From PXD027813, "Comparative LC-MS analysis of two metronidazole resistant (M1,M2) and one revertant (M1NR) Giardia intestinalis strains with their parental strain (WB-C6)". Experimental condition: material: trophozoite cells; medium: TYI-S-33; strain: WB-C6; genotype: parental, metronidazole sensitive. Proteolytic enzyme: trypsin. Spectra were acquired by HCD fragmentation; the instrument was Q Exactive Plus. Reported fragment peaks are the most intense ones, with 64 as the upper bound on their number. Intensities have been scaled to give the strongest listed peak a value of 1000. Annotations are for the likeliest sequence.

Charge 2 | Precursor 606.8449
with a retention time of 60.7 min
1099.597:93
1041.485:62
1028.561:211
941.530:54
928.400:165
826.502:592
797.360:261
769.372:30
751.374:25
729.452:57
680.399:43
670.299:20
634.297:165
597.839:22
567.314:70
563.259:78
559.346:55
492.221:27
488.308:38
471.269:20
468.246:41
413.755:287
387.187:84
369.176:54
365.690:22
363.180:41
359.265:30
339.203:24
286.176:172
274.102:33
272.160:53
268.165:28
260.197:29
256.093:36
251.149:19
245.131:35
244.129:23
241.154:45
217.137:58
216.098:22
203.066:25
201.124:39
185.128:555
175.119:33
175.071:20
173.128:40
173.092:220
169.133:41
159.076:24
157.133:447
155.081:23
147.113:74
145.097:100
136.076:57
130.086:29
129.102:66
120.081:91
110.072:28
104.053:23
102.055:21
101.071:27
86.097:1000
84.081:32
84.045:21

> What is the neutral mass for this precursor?
1211.675 Da, i.e. (m/z − 1.00728) × 2.

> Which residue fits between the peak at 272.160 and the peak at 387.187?
Observed difference: 115.027. Matching residue: aspartate (D). Residue mass: 115.027.

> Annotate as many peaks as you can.
  147.113 y1 +K
  260.197 y2 +I
  359.265 y3 +V
  488.308 y4 +E
  559.346 y5 +A
  729.452 y7 +GL
  826.502 y8 +P
  413.755 y8^2
  941.530 y9 +D
  471.269 y9^2
  1028.561 y10 +S
  1099.597 y11 +A
  185.128 b2 +IA
  272.160 b3 +S
  387.187 b4 +D
  129.102 y1-18
  130.086 y1-17
  369.176 b4-18
  157.133 a2
  597.839 precursor-18^2
  155.081 int. PG
  159.076 int. AS
  175.071 int. SD-28
  203.066 int. SD
  256.093 int. ASD-18
  268.165 int. PGL
  274.102 int. ASD
  339.203 int. PGLA
  468.246 int. PGLAE
  567.314 int. PGLAEV
  84.045 immonium E-18
  84.081 immonium K-17
  86.097 immonium L/I
  102.055 immonium E

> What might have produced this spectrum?
IASDPGLAEVIK - 99%
Another precursor seems to contribute: TALMYAAEMGR, charge 2, m/z 607.29; its peaks: b2 173.092, y1 175.119, b3 286.176, y3 363.180, y4 492.221, y5 563.259, y6 634.297, y7 797.360, y8 928.400, y9 1041.485